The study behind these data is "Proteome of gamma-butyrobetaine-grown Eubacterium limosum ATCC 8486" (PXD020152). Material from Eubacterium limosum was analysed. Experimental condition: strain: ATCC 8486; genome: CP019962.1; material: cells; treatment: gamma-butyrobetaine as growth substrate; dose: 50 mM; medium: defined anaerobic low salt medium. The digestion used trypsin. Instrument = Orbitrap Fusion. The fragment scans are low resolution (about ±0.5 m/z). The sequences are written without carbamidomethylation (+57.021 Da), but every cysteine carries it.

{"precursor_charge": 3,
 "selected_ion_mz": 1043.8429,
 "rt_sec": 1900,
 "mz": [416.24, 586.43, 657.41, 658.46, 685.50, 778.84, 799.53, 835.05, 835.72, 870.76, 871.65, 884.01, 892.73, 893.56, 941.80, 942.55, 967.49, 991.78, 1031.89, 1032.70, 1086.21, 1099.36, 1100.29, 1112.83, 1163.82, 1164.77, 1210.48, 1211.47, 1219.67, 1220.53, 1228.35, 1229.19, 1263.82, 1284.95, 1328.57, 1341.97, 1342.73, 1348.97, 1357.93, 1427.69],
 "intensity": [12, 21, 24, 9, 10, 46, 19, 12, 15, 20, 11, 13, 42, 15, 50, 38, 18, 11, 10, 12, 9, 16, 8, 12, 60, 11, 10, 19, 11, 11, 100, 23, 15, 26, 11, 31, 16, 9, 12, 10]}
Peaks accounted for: 416.24 y(4), 586.43 y(6) +AV, 685.50 y(7) +V, 799.53 y(8) +N, 870.76 y(9) +A, 941.80 y(10) +A, 1427.69 y(14), 835.05 y(16)^2 +IK, 892.73 y(17)^2 +D, 991.78 y(19)^2 +VV, 1099.36 y(21)^2 +NT, 1163.82 y(22)^2 +E, 1228.35 y(23)^2 +E, 1284.95 y(24)^2 +L, 1341.97 y(25)^2 +N, 967.49 y(27)^3 +GC, 1357.93 b(25)^2, 1328.57 b(12)-H2O, 1086.21 b(19)-H2O^2, 1263.82 b(23)-H2O^2, 778.84 y(15)^2 or b(14)-H2O^2, 871.65 y(9)+i
Top hit: ETGCNLEENTVVDIKDENQAANVAVGLAR (0.99)
Chemical formula: C128H213N39O50S; Calculated monoisotopic mass: 3128.5044 Da; Precursor mass error: +0.8 ppm; Share of listed intensity explained: 68%; Bond coverage: 16 of 28; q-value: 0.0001; Neutral mass: 3128.507 Da; Order not fixed by the main ion series: E1-T2, G3-C4, N9-T10, I14-K15, D16-Q19, A24-V25, G26-R29